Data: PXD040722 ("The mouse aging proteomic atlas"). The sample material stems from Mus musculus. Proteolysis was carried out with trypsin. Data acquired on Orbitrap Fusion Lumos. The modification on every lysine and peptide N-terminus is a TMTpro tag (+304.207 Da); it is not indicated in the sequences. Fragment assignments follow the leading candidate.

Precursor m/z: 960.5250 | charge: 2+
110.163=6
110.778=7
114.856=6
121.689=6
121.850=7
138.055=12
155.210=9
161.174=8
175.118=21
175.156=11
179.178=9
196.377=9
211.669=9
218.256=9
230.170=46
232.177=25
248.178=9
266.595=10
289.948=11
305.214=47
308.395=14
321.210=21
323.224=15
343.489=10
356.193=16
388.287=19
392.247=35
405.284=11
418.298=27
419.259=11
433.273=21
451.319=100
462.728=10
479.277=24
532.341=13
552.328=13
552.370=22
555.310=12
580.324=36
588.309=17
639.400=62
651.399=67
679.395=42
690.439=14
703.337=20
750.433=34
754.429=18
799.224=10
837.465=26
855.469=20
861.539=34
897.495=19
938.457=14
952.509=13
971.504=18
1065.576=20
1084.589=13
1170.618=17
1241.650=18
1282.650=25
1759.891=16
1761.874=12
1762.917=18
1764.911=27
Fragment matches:
m/z 451.319: y1 +K
m/z 552.370: y2 +T
m/z 639.400: y3 +S
m/z 754.429: y4 +D
m/z 855.469: y5 +T
m/z 1170.618: y8 +SLD
m/z 1241.650: y9 +A
m/z 392.247: b1 +S
m/z 479.277: b2 +S
m/z 580.324: b3 +T
m/z 679.395: b4 +V
m/z 750.433: b5 +A
m/z 837.465: b6 +S
m/z 1065.576: b8 +LD
m/z 552.328: a3
m/z 651.399: a4
m/z 305.214: whole tag
Potential peptides:
  SSTVASLDTDSTK	confident
Elemental formula: C68[13C]14H140N16[15N]4O31
Calculated mass: 1919.0344 Da
Precursor mass error: +0.5 ppm
Matched intensity: 46%
Bonds covered: 11 of 12
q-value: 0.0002
From protein: Integrin beta-1-binding protein 1 (Itgb1bp1, O35671)
Position in protein: 36-48
Taxon: Mus musculus